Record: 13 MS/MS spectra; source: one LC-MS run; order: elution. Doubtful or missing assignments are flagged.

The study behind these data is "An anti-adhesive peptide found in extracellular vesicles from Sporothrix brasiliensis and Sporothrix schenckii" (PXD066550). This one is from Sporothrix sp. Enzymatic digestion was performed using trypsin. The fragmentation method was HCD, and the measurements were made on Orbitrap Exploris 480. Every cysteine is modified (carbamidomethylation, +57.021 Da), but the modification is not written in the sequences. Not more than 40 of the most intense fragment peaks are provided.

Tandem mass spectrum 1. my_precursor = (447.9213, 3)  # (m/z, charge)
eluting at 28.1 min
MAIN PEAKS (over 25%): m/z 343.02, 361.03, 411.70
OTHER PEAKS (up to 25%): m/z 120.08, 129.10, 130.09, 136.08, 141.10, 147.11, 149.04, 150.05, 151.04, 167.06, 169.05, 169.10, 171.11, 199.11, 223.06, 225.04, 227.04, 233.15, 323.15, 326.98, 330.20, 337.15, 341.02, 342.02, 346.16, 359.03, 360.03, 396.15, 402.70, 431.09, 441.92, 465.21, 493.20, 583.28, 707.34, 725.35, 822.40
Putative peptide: QSVREPVQTGLK (60%)
Peak assignments:
129.10,y(1)-H2O
130.09,y(1)-NH3
147.11,y(1)
441.92,parent-H2O^3
583.28,b(5)-NH3

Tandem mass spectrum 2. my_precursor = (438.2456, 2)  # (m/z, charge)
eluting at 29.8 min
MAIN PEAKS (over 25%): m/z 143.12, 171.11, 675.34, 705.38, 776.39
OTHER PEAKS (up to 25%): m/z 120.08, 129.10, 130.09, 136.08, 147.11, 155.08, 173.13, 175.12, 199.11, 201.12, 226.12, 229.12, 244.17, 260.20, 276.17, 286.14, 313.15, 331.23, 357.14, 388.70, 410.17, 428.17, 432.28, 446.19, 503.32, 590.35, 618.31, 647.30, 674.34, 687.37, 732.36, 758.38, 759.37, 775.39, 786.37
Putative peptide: GLDSATALK (99%)
PTMs: none | Theoretical neutral mass: 874.4760 Da | Error: +0.7 ppm | Order not shown by the fragments: G1-L2
Peak assignments:
129.10,y(1)-H2O
130.09,y(1)-NH3
143.12,a(2)
147.11,y(1)
171.11,b(2)
201.12,internal LD-CO
229.12,internal LD
260.20,y(2)
286.14,b(3)
331.23,y(3)
432.28,y(4)
503.32,y(5)
590.35,y(6)
687.37,y(7)-H2O
705.38,y(7)

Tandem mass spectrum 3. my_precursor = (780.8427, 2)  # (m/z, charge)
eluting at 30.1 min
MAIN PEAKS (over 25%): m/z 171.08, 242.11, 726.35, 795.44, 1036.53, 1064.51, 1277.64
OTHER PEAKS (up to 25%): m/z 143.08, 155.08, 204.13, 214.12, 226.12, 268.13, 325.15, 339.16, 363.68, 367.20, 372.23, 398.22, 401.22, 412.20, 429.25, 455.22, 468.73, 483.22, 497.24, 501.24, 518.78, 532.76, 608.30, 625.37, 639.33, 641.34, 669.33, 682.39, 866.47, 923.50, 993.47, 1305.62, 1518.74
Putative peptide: QASAM[+15.9949]SQNYYPER (60%)
Peak assignments:
401.22,y(3)
412.20,y(6)-H2O^2

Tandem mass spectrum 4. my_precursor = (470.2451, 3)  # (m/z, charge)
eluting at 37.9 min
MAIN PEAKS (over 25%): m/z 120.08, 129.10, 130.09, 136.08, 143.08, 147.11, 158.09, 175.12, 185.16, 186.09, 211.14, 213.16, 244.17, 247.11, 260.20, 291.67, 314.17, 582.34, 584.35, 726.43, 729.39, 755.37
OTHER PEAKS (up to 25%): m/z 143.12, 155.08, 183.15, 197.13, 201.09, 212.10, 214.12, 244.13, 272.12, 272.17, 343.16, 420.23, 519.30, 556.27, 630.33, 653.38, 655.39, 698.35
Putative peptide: AAAAEAAAEAPNVPR (99%)
PTMs: none | Theoretical neutral mass: 1407.7106 Da | Error: +2.0 ppm | Order not shown by the fragments: A4-A7, A8-E9, P11-V13
Peak assignments:
143.08,b(2)
158.09,y(1)-NH3
175.12,y(1)
214.12,b(3)
272.12,internal AAE
272.17,y(2)
291.67,y(5)^2
343.16,internal AAAE
556.27,b(7)
582.34,y(5)
653.38,y(6)

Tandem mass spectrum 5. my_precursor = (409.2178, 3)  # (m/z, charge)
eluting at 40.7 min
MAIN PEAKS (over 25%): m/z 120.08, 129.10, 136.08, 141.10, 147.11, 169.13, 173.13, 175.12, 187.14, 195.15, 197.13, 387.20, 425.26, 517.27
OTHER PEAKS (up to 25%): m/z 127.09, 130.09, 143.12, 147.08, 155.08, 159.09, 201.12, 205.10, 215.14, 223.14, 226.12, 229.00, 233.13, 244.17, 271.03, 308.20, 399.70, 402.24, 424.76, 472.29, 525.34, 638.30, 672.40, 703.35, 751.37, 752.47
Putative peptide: TLM[+15.9949]LLNHPDR (90%)
PTMs: oxidation on M3 | Theoretical neutral mass: 1224.6285 Da | Error: +2.5 ppm | Order not shown by the fragments: T1-L2, M3-L5, N6-H7, P8-D9
Peak assignments:
175.12,y(1)
187.14,a(2)
197.13,b(2)-H2O
215.14,b(2)
387.20,y(3)
517.27,b(9)-H2O^2
638.30,y(5)

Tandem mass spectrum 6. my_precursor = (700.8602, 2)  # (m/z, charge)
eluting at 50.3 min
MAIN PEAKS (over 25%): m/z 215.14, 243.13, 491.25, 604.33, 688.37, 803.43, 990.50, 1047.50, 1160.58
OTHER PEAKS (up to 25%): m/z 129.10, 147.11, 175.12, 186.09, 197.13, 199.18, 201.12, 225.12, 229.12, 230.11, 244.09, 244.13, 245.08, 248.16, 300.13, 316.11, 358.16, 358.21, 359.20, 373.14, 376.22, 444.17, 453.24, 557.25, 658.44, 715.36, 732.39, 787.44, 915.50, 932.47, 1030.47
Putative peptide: GGEEIQVGSIAAGGR (90%)
PTMs: none | Theoretical neutral mass: 1399.7056 Da | Error: +0.2 ppm | Order not shown by the fragments: G1-E3, G8-G14
Peak assignments:
175.12,y(1)
244.09,b(3)
373.14,b(4)
688.37,y(8)
787.44,y(9)
915.50,y(10)

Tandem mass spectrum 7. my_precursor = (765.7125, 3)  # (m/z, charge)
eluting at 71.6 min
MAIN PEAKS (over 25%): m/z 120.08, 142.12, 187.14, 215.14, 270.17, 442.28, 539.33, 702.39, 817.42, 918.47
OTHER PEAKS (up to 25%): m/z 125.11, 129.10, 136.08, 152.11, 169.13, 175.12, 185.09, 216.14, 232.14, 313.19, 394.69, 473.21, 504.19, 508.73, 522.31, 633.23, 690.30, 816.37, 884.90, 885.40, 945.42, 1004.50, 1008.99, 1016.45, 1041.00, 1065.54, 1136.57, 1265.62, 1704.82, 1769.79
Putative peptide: LTPSKPM[+15.9949]CVEAFTDYPPLGR (99%)
PTMs: oxidation on M7 | Theoretical neutral mass: 2294.1075 Da | Error: +3.5 ppm | Order not shown by the fragments: L1-T2, P3-K5, P6-V9, P17-L18
Peak assignments:
120.08,F immonium
136.08,Y immonium
175.12,y(1)
185.09,internal PS
187.14,a(2)
215.14,b(2)
216.14,internal SK
232.14,y(2)
270.17,y(5)^2
313.19,internal PSK
442.28,y(4)
504.19,internal PM[+15.9949]CV
522.31,y(5)-NH3
539.33,y(5)
702.39,y(6)
817.42,y(7)
884.90,y(15)^2
885.40,y(15)^2 M+1
918.47,y(8)
1008.99,y(18)-CH4SO^2
1041.00,y(18)^2
1065.54,y(9)
1136.57,y(10)
1265.62,y(11)
1704.82,y(15)-CH4SO

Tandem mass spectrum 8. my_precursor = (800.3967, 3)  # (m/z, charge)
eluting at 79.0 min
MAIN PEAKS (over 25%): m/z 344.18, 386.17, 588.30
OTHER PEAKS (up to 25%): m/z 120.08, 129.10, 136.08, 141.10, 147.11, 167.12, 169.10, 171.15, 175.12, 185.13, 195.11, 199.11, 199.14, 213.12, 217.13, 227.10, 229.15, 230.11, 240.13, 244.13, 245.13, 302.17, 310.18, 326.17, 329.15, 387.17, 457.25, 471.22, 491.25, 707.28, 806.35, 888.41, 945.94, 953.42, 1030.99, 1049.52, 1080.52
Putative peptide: APAVGIDLGTTYSCVGIYRDDR (90%)
PTMs: only the fixed ones | Theoretical neutral mass: 2398.1587 Da | Error: +4.0 ppm | Order not shown by the fragments: A1-P2, G5-I6, L8-D21
Peak assignments:
136.08,Y immonium
141.10,a(2)
169.10,b(2)
175.12,y(1)
240.13,b(3)
387.17,y(3)-H2O
888.41,y(15)^2
945.94,y(16)^2
1030.99,y(18)^2
1080.52,y(19)^2

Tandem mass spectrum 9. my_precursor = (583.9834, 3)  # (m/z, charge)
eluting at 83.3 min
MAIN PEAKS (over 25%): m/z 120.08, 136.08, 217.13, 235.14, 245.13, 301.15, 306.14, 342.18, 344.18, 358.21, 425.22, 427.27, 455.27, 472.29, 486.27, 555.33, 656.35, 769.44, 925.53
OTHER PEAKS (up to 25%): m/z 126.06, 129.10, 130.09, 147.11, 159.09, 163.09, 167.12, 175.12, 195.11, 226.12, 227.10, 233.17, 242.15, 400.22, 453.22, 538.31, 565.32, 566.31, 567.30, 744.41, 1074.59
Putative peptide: VYGWGLSLERPTMIK (60%)
Peak assignments:
129.10,y(1)-H2O
130.09,y(1)-NH3
136.08,Y immonium
147.11,y(1)
159.09,W immonium
235.14,a(2)
245.13,b(2)-H2O
744.41,y(13)^2
1074.59,y(9)

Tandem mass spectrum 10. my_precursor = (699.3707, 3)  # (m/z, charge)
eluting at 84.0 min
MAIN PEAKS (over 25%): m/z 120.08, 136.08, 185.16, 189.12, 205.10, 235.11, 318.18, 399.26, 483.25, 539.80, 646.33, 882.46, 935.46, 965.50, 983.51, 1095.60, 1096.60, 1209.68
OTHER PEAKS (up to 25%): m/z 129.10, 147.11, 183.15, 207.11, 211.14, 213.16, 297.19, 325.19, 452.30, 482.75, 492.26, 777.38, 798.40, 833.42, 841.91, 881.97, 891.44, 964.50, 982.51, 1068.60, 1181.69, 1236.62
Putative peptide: YAVPGGLIGVGTHIDPTLCR (60%)
Peak assignments:
136.08,Y immonium
207.11,a(2)
235.11,b(2)
646.33,y(5)
881.97,y(17)^2
Probable second peptide in the scan: FGIVEGLM[+15.9949]TTVHSYTATQK, charge 3, m/z 700.35; its peaks: y(1) 147.11, b(2) 205.10, b(3) 318.18, y(7) 798.40, y(8) 935.46, y(11) 1236.62

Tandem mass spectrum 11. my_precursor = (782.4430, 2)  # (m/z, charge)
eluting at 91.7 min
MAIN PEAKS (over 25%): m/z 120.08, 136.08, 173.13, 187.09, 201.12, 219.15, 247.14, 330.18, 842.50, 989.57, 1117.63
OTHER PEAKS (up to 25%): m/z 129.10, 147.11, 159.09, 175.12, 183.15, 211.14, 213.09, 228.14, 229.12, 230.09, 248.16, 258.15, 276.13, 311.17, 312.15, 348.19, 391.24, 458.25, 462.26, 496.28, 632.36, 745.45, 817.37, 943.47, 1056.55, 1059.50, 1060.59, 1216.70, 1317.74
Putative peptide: FVTVGAFPIGIDVTK (99%)
PTMs: none | Theoretical neutral mass: 1562.8708 Da | Error: +0.4 ppm | Order not shown by the fragments: F1-V2, G5-A6, G10-I11, D12-V13
Peak assignments:
120.08,F immonium
129.10,y(1)-H2O
147.11,y(1)
173.13,internal VT-CO
183.15,internal PI-CO
201.12,internal VT
211.14,internal PI
219.15,a(2)
228.14,internal VGA
229.12,internal ID
247.14,b(2)
248.16,y(2)
258.15,internal TVG
276.13,internal GAF
330.18,b(3)-H2O
348.19,b(3)
462.26,y(4)
496.28,internal PIGID
632.36,y(6)
745.45,y(7)
842.50,y(8)
989.57,y(9)
1117.63,y(11)
1216.70,y(12)
1317.74,y(13)

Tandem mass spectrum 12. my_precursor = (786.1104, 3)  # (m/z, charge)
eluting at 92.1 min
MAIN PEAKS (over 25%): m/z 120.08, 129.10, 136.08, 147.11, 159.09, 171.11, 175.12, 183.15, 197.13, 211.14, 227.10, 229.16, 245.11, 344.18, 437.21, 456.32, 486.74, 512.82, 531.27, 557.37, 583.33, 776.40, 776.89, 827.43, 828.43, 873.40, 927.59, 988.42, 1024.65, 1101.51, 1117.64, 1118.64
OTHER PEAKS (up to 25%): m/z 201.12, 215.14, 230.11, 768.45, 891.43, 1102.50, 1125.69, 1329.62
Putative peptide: QFNTVDVSVAVATPSGLITPIVK (90%)
PTMs: none | Theoretical neutral mass: 2355.3050 Da | Error: +1.9 ppm | Order not shown by the fragments: Q1-S8, V9-A12, S15-I18, P20-V22
Peak assignments:
120.08,F immonium
129.10,y(1)-H2O
147.11,y(1)
229.16,y(2)-NH3
456.32,y(4)
512.82,y(10)^2
557.37,y(5)
891.43,b(8)
927.59,y(9)
1024.65,y(10)
1125.69,y(11)

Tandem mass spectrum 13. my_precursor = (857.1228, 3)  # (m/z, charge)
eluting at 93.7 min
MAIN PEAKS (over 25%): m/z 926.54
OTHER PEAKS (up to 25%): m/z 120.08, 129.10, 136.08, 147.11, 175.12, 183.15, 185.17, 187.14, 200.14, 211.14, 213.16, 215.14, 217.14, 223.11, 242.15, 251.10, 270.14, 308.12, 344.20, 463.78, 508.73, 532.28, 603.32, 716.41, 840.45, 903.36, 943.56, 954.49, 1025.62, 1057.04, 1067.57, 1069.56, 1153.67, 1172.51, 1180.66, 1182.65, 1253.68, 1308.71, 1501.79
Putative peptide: TSVQDQDELSSLLQVPLVAGSINR (90%)
PTMs: none | Theoretical neutral mass: 2568.3395 Da | Error: +2.7 ppm | Order not shown by the fragments: T1-E8, L9-L13, P16-L17, V18-N23
Peak assignments:
175.12,y(1)
270.14,b(3)-H2O
463.78,y(9)^2
716.41,y(7)
903.36,b(8)
926.54,y(9)
1025.62,y(10)
1153.67,y(11)
1172.51,b(11)-H2O
Probable second peptide in the scan: SYGVGALINATGTLSYK, charge 2, m/z 857.96; its peaks: y(1) 147.11, b(2) 251.10, b(3) 308.12, y(8) 840.45, y(9) 954.49, y(10) 1067.57, y(11) 1180.66, y(13) 1308.71